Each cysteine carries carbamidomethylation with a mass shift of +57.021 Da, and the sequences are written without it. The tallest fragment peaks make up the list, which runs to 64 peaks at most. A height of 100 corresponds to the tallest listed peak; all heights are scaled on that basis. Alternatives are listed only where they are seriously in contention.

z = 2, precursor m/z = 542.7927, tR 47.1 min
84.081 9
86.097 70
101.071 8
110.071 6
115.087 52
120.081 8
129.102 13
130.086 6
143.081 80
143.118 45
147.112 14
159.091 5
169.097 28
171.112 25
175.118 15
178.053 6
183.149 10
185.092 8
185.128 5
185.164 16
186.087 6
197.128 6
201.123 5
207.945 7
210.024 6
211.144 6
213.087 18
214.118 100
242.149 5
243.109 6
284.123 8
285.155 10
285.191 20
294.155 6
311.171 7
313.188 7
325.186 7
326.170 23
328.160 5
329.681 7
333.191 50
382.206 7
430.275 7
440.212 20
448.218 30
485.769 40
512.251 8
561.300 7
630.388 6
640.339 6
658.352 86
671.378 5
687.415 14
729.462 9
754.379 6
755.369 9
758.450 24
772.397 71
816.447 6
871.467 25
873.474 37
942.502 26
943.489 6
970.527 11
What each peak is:
- 84.081: Imm-K-NH3
- 86.097: Imm-L/I
- 115.087: a2
- 129.102: y1-H2O
- 130.086: y1-NH3
- 143.081: b2
- 143.118: int(AV-CO)
- 147.112: y1
- 159.091: Imm-W
- 171.112: int(AV)
- 214.118: b3
- 242.149: int(AAV)
- 285.155: int(AVN)
- 285.191: a4
- 311.171: int(VNP)
- 313.188: b4
- 325.186: int(NPI)
- 329.681: y5^2
- 333.191: y2
- 382.206: int(AVNP)
- 440.212: int(NPID)
- 448.218: y3
- 512.251: int(PIDW)
- 561.300: y4
- 640.339: y5-H2O
- 658.352: y5
- 755.369: y6-NH3
- 772.397: y6
- 871.467: y7
- 942.502: y8
Interpretation: AAAVNPIDWK
Confidence in the match: firm
Chemical formula: C50H77N13O14
Mass error: -0.4 ppm
Explained intensity: 68%
Backbone bonds with an ion: 8 of 9
Protein match: NADPH:quinone reductase and related Zn-dependent oxidoreductase (RAM_08420, A0A9R0NT63)
Location: 36-45
Taxon: Amycolatopsis mediterranei
Looks chimeric with: IPDAGSLAAIR [z=2] - y1 175.118, b2 211.144, b3 326.170, y4 430.275, y6 630.388, y7 687.415, y8 758.450, y9 873.474, y10 970.527

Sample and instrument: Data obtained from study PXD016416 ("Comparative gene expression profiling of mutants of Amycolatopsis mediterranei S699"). The biological source of the sample is Amycolatopsis mediterranei S699. Protein cleavage by trypsin. The spectra were recorded on Q Exactive.